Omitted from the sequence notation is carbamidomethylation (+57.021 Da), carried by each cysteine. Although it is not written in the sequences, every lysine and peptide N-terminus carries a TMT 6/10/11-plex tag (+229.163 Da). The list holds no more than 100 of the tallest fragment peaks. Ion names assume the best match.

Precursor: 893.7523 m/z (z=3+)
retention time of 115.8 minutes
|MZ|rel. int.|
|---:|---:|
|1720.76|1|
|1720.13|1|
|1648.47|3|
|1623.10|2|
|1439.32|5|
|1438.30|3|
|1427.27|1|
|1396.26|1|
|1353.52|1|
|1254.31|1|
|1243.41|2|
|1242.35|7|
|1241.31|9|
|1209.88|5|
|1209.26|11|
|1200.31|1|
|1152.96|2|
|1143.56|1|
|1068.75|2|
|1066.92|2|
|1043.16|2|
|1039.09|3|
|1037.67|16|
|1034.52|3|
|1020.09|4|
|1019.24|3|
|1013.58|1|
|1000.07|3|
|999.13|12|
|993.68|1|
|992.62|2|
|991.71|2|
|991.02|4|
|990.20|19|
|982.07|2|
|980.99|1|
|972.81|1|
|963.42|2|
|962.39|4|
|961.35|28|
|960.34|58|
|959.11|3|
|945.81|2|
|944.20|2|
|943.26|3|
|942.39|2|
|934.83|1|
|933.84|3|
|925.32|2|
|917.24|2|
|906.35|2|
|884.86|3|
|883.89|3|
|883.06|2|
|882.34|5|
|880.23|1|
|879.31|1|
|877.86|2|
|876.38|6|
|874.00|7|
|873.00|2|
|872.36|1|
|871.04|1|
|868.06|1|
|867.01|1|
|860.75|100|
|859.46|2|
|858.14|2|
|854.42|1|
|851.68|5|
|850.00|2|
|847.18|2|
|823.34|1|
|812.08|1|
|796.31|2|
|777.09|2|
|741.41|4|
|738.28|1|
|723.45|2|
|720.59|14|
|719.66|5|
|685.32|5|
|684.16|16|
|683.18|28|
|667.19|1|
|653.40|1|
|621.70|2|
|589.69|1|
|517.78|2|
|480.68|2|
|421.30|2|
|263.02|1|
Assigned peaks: y6 683.18, y14++ 719.66, y17++ +PPS 860.75, b7 960.34, b10 +PPS 1241.31, b18++ 999.13, b22++ 1209.26, b7-NH3 943.26, b18-H2O++ 990.20, y6 isotope 684.16, b7-NH3 isotope 944.20, b7 isotope 961.35, b10 isotope 1242.35
Possible sequences: {"EN(+0.98)GSDNLPPSPGSGDQTLPDHAPF": "70%", "ENGSDN(+0.98)LPPSPGSGDQTLPDHAPF": "10%"}
Same sequence; the site is what is uncertain.
Observed mass: 2678.235 Da

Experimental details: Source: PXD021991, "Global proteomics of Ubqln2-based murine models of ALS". Organisms in this study: Homo sapiens and Mus musculus. The study asks how loss or mutation of the proteasome shuttle UBQLN2, linked to familial ALS/FTD, changes the proteome of mouse neural tissue. This dataset is one TMT10-plex of hippocampus from Ubqln2 knockout and wild-type littermate male mice. It was split into 12 high-pH reversed-phase fractions, each analysed by SPS-MS3. Recorded for this sample: material: hippocampus; tmt channels: Ubqln2 knockout and wild type littermates mixed; method: TMT10-plex SPS-MS3, Orbitrap Fusion; fraction: 4. Peptides were generated by digestion with trypsin. The spectra were recorded with CID fragmentation. Fragments were measured at unit resolution, so match them within 0.5 m/z.